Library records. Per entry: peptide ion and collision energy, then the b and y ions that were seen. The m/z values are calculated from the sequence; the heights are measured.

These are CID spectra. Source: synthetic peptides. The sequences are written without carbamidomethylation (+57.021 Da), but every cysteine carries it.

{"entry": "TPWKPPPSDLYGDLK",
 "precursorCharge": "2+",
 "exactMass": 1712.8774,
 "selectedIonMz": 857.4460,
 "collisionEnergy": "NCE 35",
 "mzs": [260.197, 375.224, 385.187, 402.724, 412.213, 432.245, 446.240, 503.753, 504.256, 513.282, 552.782, 560.295, 595.309, 601.309, 610.335, 641.827, 665.356, 670.338, 707.388, 708.393, 727.851, 758.396, 784.393, 804.440, 806.922, 823.420, 891.472, 910.452, 1006.499, 1007.504, 1104.557, 1119.583, 1201.610, 1282.647, 1329.705, 1339.668, 1454.695, 1515.784, 1567.779],
 "intensities": [0.01, 0.01, 0.06, 0.01, 0.02, 0.01, 0.01, 0.01, 0.01, 0.14, 0.01, 0.01, 0.01, 0.06, 0.01, 0.01, 0.09, 0.01, 0.01, 0.05, 0.02, 0.06, 0.01, 0.01, 0.02, 0.01, 0.01, 0.01, 0.03, 0.02, 0.06, 0.01, 1.00, 0.01, 0.04, 0.01, 0.07, 0.01, 0.01],
 "annotation": ["y(2)", "y(3)", "b(3)", "b(7)²⁺", "y(7)²⁺", "y(4)", "b(8)²⁺", "b(9)²⁺", "y(9)²⁺", "b(4)", "y(10)²⁺", "b(10)²⁺", "y(5)", "y(11)²⁺", "b(5)", "b(11)²⁺", "y(12)²⁺", "b(12)²⁺", "b(6)", "y(6)", "b(13)²⁺", "y(13)²⁺", "b(14)²⁺", "b(7)", "y(14)²⁺", "y(7)", "b(8)", "y(8)", "b(9)", "y(9)", "y(10)", "b(10)", "y(11)", "b(11)", "y(12)", "b(12)", "b(13)", "y(13)", "b(14)"]}

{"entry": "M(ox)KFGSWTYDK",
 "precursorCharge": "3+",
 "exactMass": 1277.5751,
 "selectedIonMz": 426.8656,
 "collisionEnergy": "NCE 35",
 "mzs": [131.574, 138.572, 147.113, 212.107, 213.105, 240.617, 262.140, 263.629, 276.138, 284.133, 356.669, 377.173, 400.185, 423.206, 425.203, 480.228, 502.230, 526.251, 566.277, 566.742, 567.260, 712.330, 753.339, 799.362, 854.387, 856.384, 1003.452],
 "intensities": [0.02, 0.01, 0.08, 0.01, 0.02, 0.01, 0.07, 0.17, 0.04, 0.06, 0.14, 0.26, 0.54, 0.01, 0.01, 0.03, 0.08, 0.61, 1.00, 1.00, 0.35, 0.07, 0.06, 0.01, 0.01, 0.01, 0.01],
 "annotation": ["y(2)²⁺", "b(2)²⁺", "y(1)", "b(3)²⁺", "y(3)²⁺", "b(4)²⁺", "y(2)", "y(4)²⁺", "b(2)", "b(5)²⁺", "y(5)²⁺", "b(6)²⁺", "y(6)²⁺", "b(3)", "y(3)", "b(4)", "y(8)²⁺", "y(4)", "y(9)²⁺", "b(9)²⁺", "b(5)", "y(5)", "b(6)", "y(6)", "b(7)", "y(7)", "y(8)"]}

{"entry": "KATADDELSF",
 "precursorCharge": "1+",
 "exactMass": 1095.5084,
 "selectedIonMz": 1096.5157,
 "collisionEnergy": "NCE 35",
 "mzs": [366.202, 372.224, 487.251, 495.245, 602.278, 610.272, 725.299, 731.321, 796.336, 844.405, 897.384, 931.437, 968.421],
 "intensities": [0.01, 0.03, 0.18, 0.01, 0.32, 0.01, 0.02, 0.25, 0.02, 1.00, 0.05, 0.82, 0.05],
 "annotation": ["y(3)", "b(4)", "b(5)", "y(4)", "b(6)", "y(5)", "y(6)", "b(7)", "y(7)", "b(8)", "y(8)", "b(9)", "y(9)"]}

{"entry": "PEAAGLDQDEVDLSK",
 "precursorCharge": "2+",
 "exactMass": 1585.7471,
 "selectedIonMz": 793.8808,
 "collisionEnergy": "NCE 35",
 "mzs": [227.103, 234.145, 298.140, 347.229, 369.177, 403.201, 426.198, 462.256, 467.230, 524.743, 539.282, 561.324, 581.285, 609.796, 645.315, 654.309, 680.833, 690.367, 745.354, 782.368, 805.394, 897.395, 933.452, 1026.438, 1048.479, 1125.506, 1161.563, 1218.585, 1240.533, 1289.622, 1353.617, 1360.659, 1440.649, 1489.702],
 "intensities": [0.06, 0.04, 0.24, 0.12, 0.12, 0.01, 0.04, 0.20, 0.01, 0.01, 0.19, 0.11, 0.01, 0.02, 0.02, 0.32, 0.12, 0.21, 0.02, 0.05, 0.17, 0.16, 0.35, 0.08, 1.00, 0.13, 0.24, 0.79, 0.28, 0.38, 0.11, 0.46, 0.04, 0.03],
 "annotation": ["b(2)", "y(2)", "b(3)", "y(3)", "b(4)", "y(7)²⁺", "b(5)", "y(4)", "y(8)²⁺", "y(9)²⁺", "b(6)", "y(5)", "y(10)²⁺", "y(11)²⁺", "y(12)²⁺", "b(7)", "y(13)²⁺", "y(6)", "y(14)²⁺", "b(8)", "y(7)", "b(9)", "y(8)", "b(10)", "y(9)", "b(11)", "y(10)", "y(11)", "b(12)", "y(12)", "b(13)", "y(13)", "b(14)", "y(14)"]}

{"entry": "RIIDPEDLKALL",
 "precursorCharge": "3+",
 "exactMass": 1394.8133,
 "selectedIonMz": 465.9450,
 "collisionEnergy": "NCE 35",
 "mzs": [132.102, 245.186, 270.192, 279.205, 298.182, 316.223, 336.718, 362.703, 383.277, 420.217, 444.318, 476.759, 498.303, 507.279, 540.806, 557.402, 576.325, 595.356, 620.363, 632.867, 672.429, 724.399, 801.472, 839.426, 952.510],
 "intensities": [0.01, 0.01, 0.01, 0.01, 0.04, 0.02, 0.07, 0.23, 0.06, 0.15, 0.31, 0.12, 0.18, 0.01, 0.04, 0.11, 0.05, 0.18, 0.02, 1.00, 0.25, 0.04, 0.01, 0.02, 0.03],
 "annotation": ["y(1)", "y(2)", "b(2)", "y(5)²⁺", "b(5)²⁺", "y(3)", "y(6)²⁺", "b(6)²⁺", "b(3)", "b(7)²⁺", "y(4)", "b(8)²⁺", "b(4)", "y(9)²⁺", "b(9)²⁺", "y(5)", "b(10)²⁺", "b(5)", "y(11)²⁺", "b(11)²⁺", "y(6)", "b(6)", "y(7)", "b(7)", "b(8)"]}

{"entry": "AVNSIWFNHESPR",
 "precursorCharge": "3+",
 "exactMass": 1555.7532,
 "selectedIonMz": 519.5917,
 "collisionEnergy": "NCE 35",
 "mzs": [171.113, 175.119, 180.106, 272.172, 285.156, 313.156, 359.204, 370.178, 372.188, 443.712, 485.272, 488.246, 535.264, 536.752, 593.294, 599.786, 625.305, 636.810, 671.351, 691.828, 693.831, 739.348, 743.365, 818.420, 886.417, 932.462, 1072.496],
 "intensities": [0.06, 0.01, 0.01, 0.01, 0.02, 0.01, 0.01, 0.02, 0.08, 0.19, 0.07, 0.02, 0.01, 0.38, 0.41, 0.01, 0.01, 0.12, 0.05, 0.01, 1.00, 0.01, 0.01, 0.01, 0.01, 0.01, 0.01],
 "annotation": ["b(2)", "y(1)", "y(3)²⁺", "y(2)", "b(3)", "y(5)²⁺", "y(3)", "y(6)²⁺", "b(4)", "y(7)²⁺", "b(5)", "y(4)", "b(9)²⁺", "y(8)²⁺", "y(9)²⁺", "b(10)²⁺", "y(5)", "y(10)²⁺", "b(6)", "b(12)²⁺", "y(11)²⁺", "y(6)", "y(12)²⁺", "b(7)", "y(7)", "b(8)", "y(8)"]}

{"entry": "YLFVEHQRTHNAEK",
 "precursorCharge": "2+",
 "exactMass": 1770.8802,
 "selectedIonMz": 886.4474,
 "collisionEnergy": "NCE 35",
 "mzs": [276.155, 277.155, 347.193, 424.223, 459.229, 461.235, 492.254, 523.292, 537.280, 587.804, 598.294, 625.305, 652.334, 656.333, 674.839, 699.342, 713.355, 748.873, 789.393, 804.916, 813.395, 855.443, 917.452, 983.502, 1073.553, 1120.561, 1174.600, 1249.603, 1311.659, 1348.672, 1425.702, 1495.740, 1496.739, 1608.824, 1625.782],
 "intensities": [0.02, 0.05, 0.04, 0.08, 0.01, 0.07, 0.01, 0.04, 0.01, 0.01, 0.09, 0.08, 0.05, 0.08, 0.05, 0.14, 0.32, 0.46, 0.14, 0.15, 1.00, 0.30, 0.08, 0.17, 0.12, 0.29, 0.11, 0.17, 0.14, 0.04, 0.07, 0.02, 0.04, 0.01, 0.01],
 "annotation": ["y(2)", "b(2)", "y(3)", "b(3)", "b(7)²⁺", "y(4)", "y(8)²⁺", "b(4)", "b(8)²⁺", "b(9)²⁺", "y(5)", "y(10)²⁺", "b(5)", "b(10)²⁺", "y(11)²⁺", "y(6)", "b(11)²⁺", "b(12)²⁺", "b(6)", "y(13)²⁺", "b(13)²⁺", "y(7)", "b(7)", "y(8)", "b(8)", "y(9)", "b(9)", "y(10)", "b(10)", "y(11)", "b(11)", "y(12)", "b(12)", "y(13)", "b(13)"]}

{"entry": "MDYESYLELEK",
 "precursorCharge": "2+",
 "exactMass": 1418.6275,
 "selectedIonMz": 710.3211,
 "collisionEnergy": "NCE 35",
 "mzs": [247.075, 276.155, 389.239, 397.718, 410.138, 441.234, 518.282, 539.181, 587.287, 626.213, 631.366, 644.801, 789.276, 794.429, 881.461, 902.360, 1010.504, 1031.403, 1144.487, 1173.567, 1273.529, 1288.594],
 "intensities": [0.16, 0.06, 0.13, 0.01, 0.19, 0.01, 0.35, 0.27, 0.27, 0.09, 0.35, 0.01, 0.11, 0.38, 1.00, 0.18, 0.45, 0.12, 0.10, 0.59, 0.12, 0.22],
 "annotation": ["b(2)", "y(2)", "y(3)", "y(6)²⁺", "b(3)", "y(7)²⁺", "y(4)", "b(4)", "y(9)²⁺", "b(5)", "y(5)", "y(10)²⁺", "b(6)", "y(6)", "y(7)", "b(7)", "y(8)", "b(8)", "b(9)", "y(9)", "b(10)", "y(10)"]}

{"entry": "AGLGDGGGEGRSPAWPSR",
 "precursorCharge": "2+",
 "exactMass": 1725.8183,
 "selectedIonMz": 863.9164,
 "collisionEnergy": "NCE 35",
 "mzs": [262.151, 299.171, 359.204, 414.198, 464.218, 471.220, 507.267, 507.734, 528.241, 545.283, 556.260, 585.263, 600.299, 616.320, 628.810, 657.321, 713.373, 714.305, 733.345, 743.345, 771.327, 800.405, 828.398, 927.428, 956.506, 1013.528, 1014.460, 1111.513, 1182.550, 1199.592, 1256.613, 1313.635, 1368.629, 1552.714, 1598.767],
 "intensities": [0.01, 0.01, 0.06, 0.01, 0.01, 0.01, 0.08, 0.08, 0.01, 0.02, 0.01, 0.01, 0.01, 0.01, 0.01, 1.00, 0.08, 0.04, 0.01, 0.01, 0.01, 0.10, 0.02, 0.04, 0.01, 0.04, 0.04, 0.01, 0.03, 0.01, 0.01, 0.01, 0.08, 0.01, 0.01],
 "annotation": ["y(2)", "b(4)", "y(3)", "b(5)", "b(11)²⁺", "b(6)", "y(9)²⁺", "b(12)²⁺", "b(7)", "y(4)", "b(13)²⁺", "b(8)", "y(11)²⁺", "y(5)", "y(12)²⁺", "y(13)²⁺", "y(6)", "b(9)", "b(16)²⁺", "y(15)²⁺", "b(10)", "y(7)", "y(17)²⁺", "b(11)", "y(8)", "y(9)", "b(12)", "b(13)", "b(14)", "y(11)", "y(12)", "y(13)", "b(15)", "b(17)", "y(16)"]}

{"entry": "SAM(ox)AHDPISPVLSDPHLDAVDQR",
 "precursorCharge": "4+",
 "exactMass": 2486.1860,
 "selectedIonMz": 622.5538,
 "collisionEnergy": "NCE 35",
 "mzs": [209.606, 259.140, 294.659, 303.178, 306.112, 315.121, 318.498, 350.849, 352.172, 363.647, 377.149, 389.191, 408.714, 418.202, 418.204, 420.189, 455.897, 463.705, 477.244, 512.232, 514.208, 517.273, 521.271, 525.770, 550.281, 557.931, 561.766, 583.283, 587.976, 588.310, 595.626, 626.799, 629.235, 633.968, 661.824, 683.341, 690.670, 703.337, 704.355, 719.338, 726.288, 728.034, 729.013, 732.876, 767.864, 781.402, 800.725, 816.421, 824.918, 836.393, 839.372, 881.460, 926.404, 950.449, 953.480, 987.500, 1023.456, 1035.502, 1050.533, 1091.548, 1122.525, 1252.592, 1322.641],
 "intensities": [0.01, 0.01, 0.01, 0.05, 0.01, 0.01, 0.01, 0.01, 0.01, 0.02, 0.01, 0.01, 0.01, 0.01, 0.01, 0.03, 0.01, 0.11, 0.01, 0.14, 0.01, 0.01, 0.59, 1.00, 0.30, 0.03, 0.07, 0.04, 0.02, 0.02, 0.01, 0.01, 0.01, 0.01, 0.03, 0.16, 0.02, 0.03, 0.01, 0.33, 0.02, 0.02, 0.02, 0.04, 0.01, 0.29, 0.01, 0.02, 0.16, 0.01, 0.18, 0.01, 0.19, 0.01, 0.01, 0.01, 0.01, 0.01, 0.01, 0.01, 0.01, 0.01, 0.01],
 "annotation": ["y(3)²⁺", "y(4)²⁺", "y(5)²⁺", "y(2)", "b(3)", "b(6)²⁺", "y(8)³⁺", "y(9)³⁺", "y(6)²⁺", "b(7)²⁺", "b(4)", "y(10)³⁺", "y(7)²⁺", "y(11)³⁺", "y(3)", "b(8)²⁺", "y(12)³⁺", "b(9)²⁺", "y(8)²⁺", "b(10)²⁺", "b(5)", "y(4)", "y(14)³⁺", "y(9)²⁺", "y(15)³⁺", "b(16)³⁺", "b(11)²⁺", "y(10)²⁺", "y(16)³⁺", "y(5)", "b(17)³⁺", "y(11)²⁺", "b(6)", "b(18)³⁺", "b(13)²⁺", "y(12)²⁺", "b(20)³⁺", "y(6)", "y(19)³⁺", "b(14)²⁺", "b(7)", "y(20)³⁺", "b(21)³⁺", "y(13)²⁺", "b(15)²⁺", "y(14)²⁺", "y(22)³⁺", "y(7)", "y(15)²⁺", "b(16)²⁺", "b(8)", "y(16)²⁺", "b(9)", "b(18)²⁺", "y(8)", "y(18)²⁺", "b(10)", "b(20)²⁺", "y(9)", "y(20)²⁺", "b(11)", "y(11)", "b(13)"]}

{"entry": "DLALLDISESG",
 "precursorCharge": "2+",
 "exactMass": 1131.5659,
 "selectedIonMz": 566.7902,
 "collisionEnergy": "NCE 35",
 "mzs": [163.071, 229.118, 292.114, 300.155, 379.146, 413.239, 492.230, 526.324, 607.257, 641.350, 720.341, 754.435, 833.425, 841.467, 904.462, 970.509, 1017.546, 1057.541],
 "intensities": [0.02, 0.07, 0.03, 0.10, 0.35, 0.17, 0.34, 0.97, 1.00, 0.20, 0.19, 0.55, 0.09, 0.04, 0.08, 0.12, 0.01, 0.01],
 "annotation": ["y(2)", "b(2)", "y(3)", "b(3)", "y(4)", "b(4)", "y(5)", "b(5)", "y(6)", "b(6)", "y(7)", "b(7)", "y(8)", "b(8)", "y(9)", "b(9)", "y(10)", "b(10)"]}

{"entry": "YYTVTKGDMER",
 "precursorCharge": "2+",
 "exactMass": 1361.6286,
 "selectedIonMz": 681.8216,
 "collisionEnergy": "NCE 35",
 "mzs": [304.129, 304.162, 327.134, 368.176, 407.211, 418.700, 428.182, 435.202, 468.234, 518.758, 527.250, 530.244, 550.229, 600.290, 607.250, 628.298, 735.345, 756.393, 813.414, 836.393, 928.441, 935.461, 1036.509, 1059.482, 1188.524, 1199.573],
 "intensities": [0.02, 0.02, 0.17, 0.02, 0.01, 0.09, 0.22, 0.47, 0.07, 0.75, 0.02, 0.01, 0.08, 0.22, 0.88, 0.15, 0.42, 0.03, 0.03, 1.00, 0.31, 0.38, 0.50, 0.01, 0.08, 0.01],
 "annotation": ["y(5)²⁺", "y(2)", "b(2)", "y(6)²⁺", "b(7)²⁺", "y(7)²⁺", "b(3)", "y(3)", "y(8)²⁺", "y(9)²⁺", "b(4)", "b(9)²⁺", "y(4)", "y(10)²⁺", "y(5)", "b(5)", "y(6)", "b(6)", "b(7)", "y(7)", "b(8)", "y(8)", "y(9)", "b(9)", "b(10)", "y(10)"]}

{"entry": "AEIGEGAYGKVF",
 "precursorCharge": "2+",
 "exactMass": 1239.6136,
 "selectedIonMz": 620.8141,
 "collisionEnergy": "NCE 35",
 "mzs": [201.087, 265.155, 314.171, 371.193, 371.200, 393.250, 435.721, 450.271, 464.232, 488.740, 500.235, 520.774, 538.275, 557.257, 585.295, 613.334, 628.294, 684.372, 741.393, 791.357, 848.378, 870.436, 927.457, 976.473, 1040.541, 1075.542],
 "intensities": [0.09, 0.31, 0.10, 0.04, 0.04, 0.11, 0.02, 0.42, 0.09, 0.21, 0.22, 0.82, 1.00, 0.11, 0.10, 0.33, 0.07, 0.09, 0.35, 0.32, 0.13, 0.07, 0.37, 0.81, 0.12, 0.61],
 "annotation": ["b(2)", "y(2)", "b(3)", "b(4)", "y(7)²⁺", "y(3)", "y(8)²⁺", "y(4)", "y(9)²⁺", "b(10)²⁺", "b(5)", "y(10)²⁺", "b(11)²⁺", "b(6)", "y(11)²⁺", "y(5)", "b(7)", "y(6)", "y(7)", "b(8)", "b(9)", "y(8)", "y(9)", "b(10)", "y(10)", "b(11)"]}

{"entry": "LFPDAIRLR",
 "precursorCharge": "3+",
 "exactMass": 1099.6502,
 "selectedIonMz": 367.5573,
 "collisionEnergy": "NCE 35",
 "mzs": [175.119, 261.160, 279.198, 288.203, 314.716, 358.213, 420.756, 463.777, 473.239, 494.290, 544.277, 628.425, 743.452],
 "intensities": [0.01, 0.24, 0.01, 0.01, 0.02, 0.01, 1.00, 0.01, 0.01, 0.03, 0.01, 0.01, 0.01],
 "annotation": ["y(1)", "b(2)", "y(4)²⁺", "y(2)", "y(5)²⁺", "b(3)", "y(7)²⁺", "b(8)²⁺", "b(4)", "y(8)²⁺", "b(5)", "y(5)", "y(6)"]}